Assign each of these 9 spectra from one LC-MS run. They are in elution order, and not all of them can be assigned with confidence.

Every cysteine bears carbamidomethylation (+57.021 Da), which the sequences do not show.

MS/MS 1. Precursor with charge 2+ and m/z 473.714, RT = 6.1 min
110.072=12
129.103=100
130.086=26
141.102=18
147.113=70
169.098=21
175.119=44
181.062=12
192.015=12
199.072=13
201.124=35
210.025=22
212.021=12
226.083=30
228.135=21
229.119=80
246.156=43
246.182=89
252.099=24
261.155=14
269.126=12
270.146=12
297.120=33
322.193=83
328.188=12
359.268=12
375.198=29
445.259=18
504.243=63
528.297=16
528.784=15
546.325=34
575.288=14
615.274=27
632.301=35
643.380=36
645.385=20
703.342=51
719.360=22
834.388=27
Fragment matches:
y1: 175.119
b2-H2O: 226.083
y2: 246.156
b3-H2O: 297.120
y3: 375.198
y4: 504.243
y5-NH3: 615.274
y5: 632.301
y6: 703.342
Proposed sequence: ENAQEEAR - 99%
Bonds covered: 6 of 7
Observed mass: 945.413 Da

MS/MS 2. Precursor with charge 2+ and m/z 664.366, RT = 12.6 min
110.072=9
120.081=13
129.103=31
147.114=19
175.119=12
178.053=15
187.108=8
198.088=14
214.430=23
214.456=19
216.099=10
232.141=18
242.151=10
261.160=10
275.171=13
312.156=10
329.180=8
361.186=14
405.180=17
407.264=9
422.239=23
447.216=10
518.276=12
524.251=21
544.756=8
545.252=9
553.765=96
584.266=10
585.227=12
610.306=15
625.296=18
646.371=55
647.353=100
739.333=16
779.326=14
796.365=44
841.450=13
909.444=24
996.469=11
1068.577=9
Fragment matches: -
Proposed sequence: unknown
Observed mass: 1326.717 Da

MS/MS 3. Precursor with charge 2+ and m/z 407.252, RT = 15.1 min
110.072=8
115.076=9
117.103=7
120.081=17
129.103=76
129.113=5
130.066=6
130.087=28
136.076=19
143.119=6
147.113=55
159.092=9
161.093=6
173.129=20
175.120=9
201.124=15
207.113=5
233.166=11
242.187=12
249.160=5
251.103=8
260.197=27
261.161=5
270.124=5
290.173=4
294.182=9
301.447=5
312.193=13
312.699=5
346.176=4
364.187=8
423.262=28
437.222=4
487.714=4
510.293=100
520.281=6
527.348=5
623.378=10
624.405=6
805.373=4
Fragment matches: -
Proposed sequence: unknown
Observed mass: 812.489 Da

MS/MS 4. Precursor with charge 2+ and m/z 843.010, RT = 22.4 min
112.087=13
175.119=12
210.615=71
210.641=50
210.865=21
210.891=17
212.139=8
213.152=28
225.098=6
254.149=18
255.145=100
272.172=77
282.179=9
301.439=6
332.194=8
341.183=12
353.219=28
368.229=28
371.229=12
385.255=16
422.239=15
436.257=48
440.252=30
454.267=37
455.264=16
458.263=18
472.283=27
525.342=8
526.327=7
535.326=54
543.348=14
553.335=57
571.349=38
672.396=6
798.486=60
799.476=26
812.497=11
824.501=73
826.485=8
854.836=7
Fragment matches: -
Proposed sequence: no reliable match
Observed mass: 1684.005 Da

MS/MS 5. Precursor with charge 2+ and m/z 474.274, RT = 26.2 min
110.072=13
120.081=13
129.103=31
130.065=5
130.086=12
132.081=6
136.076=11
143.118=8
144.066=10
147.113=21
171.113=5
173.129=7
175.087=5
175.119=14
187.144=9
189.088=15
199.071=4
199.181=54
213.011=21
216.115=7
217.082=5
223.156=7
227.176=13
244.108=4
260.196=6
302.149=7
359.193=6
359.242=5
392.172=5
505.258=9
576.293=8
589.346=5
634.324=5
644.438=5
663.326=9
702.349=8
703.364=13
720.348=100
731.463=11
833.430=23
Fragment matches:
y1-H2O: 129.103
y1-NH3: 130.086
y1: 147.113
a2: 189.088
b2-H2O: 199.071
b2: 217.082
y2: 260.196
y6: 644.438
y7: 731.463
Proposed sequence: DTSTVALIK - 80%
Observed mass: 946.533 Da

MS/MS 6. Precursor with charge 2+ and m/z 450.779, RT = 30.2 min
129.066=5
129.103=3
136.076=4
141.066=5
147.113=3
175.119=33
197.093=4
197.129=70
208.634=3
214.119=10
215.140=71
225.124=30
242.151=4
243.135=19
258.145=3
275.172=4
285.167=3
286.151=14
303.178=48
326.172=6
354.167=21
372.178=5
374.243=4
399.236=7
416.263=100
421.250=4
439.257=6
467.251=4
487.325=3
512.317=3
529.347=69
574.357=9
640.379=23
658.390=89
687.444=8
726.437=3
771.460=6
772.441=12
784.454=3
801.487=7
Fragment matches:
y1-H2O: 129.103
y1: 147.113
b2-NH3: 197.093
b2: 214.119
y2-NH3: 258.145
y2: 275.172
y3: 374.243
y4: 487.325
y5: 574.357
y6: 687.444
y7-NH3: 784.454
y7: 801.487
Proposed sequence: VNLSLVQK - 90%
Bonds covered: 7 of 7
Observed mass: 899.543 Da

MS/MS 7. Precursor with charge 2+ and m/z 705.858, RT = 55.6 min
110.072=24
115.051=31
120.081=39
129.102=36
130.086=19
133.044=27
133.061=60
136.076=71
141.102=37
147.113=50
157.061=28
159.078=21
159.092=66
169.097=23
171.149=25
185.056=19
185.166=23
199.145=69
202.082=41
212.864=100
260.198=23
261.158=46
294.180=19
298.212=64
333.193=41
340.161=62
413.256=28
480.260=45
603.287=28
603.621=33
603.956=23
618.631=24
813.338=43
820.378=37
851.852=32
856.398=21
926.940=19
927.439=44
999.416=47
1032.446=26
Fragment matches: -
Proposed sequence: no reliable match
Observed mass: 1409.701 Da

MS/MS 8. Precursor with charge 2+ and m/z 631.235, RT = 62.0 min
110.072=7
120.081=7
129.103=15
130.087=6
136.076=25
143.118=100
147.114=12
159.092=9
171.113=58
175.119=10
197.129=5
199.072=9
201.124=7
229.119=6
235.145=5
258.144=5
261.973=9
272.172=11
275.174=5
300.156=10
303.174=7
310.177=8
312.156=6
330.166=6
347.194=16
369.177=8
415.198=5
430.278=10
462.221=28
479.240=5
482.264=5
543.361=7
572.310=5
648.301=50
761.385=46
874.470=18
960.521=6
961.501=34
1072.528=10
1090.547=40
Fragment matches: -
Proposed sequence: unassigned
Observed mass: 1260.455 Da
Part of the spectrum fits: AVESLLWDAEK, 2+, precursor 630.83. Ions: y1 147.114, b2 171.113, b3 300.156, y3 347.194, y4 462.221, y5 648.301, y6 761.385, y7 874.470, y8 961.501, y9 1090.547

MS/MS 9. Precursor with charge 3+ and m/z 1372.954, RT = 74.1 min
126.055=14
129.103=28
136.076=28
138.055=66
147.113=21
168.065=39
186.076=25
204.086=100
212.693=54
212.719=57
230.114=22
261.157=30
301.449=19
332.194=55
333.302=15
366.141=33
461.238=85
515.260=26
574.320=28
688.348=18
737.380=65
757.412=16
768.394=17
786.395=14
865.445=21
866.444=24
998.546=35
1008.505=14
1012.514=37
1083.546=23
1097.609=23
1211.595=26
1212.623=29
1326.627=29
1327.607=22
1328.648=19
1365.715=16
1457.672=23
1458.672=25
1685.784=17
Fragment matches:
y1-H2O: 129.103
imm(Y): 136.076
y1: 147.113
y2: 261.157
y3: 332.194
y4: 461.238
y5: 574.320
y6: 737.380
b7: 757.412
y7: 865.445
b9: 998.546
y8: 1012.514
y9: 1083.546
b10: 1097.609
y10: 1211.595
b11: 1212.623
y11: 1326.627
y12: 1457.672
y12 M+1: 1458.672
Proposed sequence: LVSLSEQQLVDCSGSYGNYGCDGGLMDQAFQYIEANK - 90%
Bonds covered: 16 of 36
Observed mass: 4115.840 Da

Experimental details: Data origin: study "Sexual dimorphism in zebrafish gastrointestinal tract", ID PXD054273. The sample material stems from Danio rerio. Label-free proteomics of the zebrafish gastrointestinal tract to identify proteins underlying sexual dimorphism in digestion, absorption and drug metabolism. Recorded for this sample: material: gastrointestinal tract. enzyme=trypsin. Acquired on Q Exactive HF with HCD.